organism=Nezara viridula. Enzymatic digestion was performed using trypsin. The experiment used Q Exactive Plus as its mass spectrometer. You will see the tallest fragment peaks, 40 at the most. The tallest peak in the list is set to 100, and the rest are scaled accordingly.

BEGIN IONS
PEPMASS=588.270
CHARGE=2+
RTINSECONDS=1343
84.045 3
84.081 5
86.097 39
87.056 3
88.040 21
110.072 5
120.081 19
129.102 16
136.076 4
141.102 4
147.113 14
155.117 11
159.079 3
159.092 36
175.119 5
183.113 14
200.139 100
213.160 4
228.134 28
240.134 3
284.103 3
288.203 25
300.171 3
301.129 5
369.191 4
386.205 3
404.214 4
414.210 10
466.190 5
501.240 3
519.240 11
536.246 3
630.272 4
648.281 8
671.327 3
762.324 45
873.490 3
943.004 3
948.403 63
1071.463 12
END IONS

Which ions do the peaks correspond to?
84.045	immonium E-H2O
84.081	immonium K-NH3
86.097	immonium L/I
87.056	a1
88.040	immonium D
129.102	y1-H2O
147.113	y1
159.092	immonium W
200.139	a2
228.134	b2
300.171	internal-LW
301.129	internal-WN
386.205	y3-H2O
404.214	y3
414.210	b3
466.190	y7-NH3++
519.240	y4
630.272	y5-H2O
648.281	y5
762.324	y6
948.403	y7

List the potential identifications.
1. NLWNEDQEK (prob. 99%)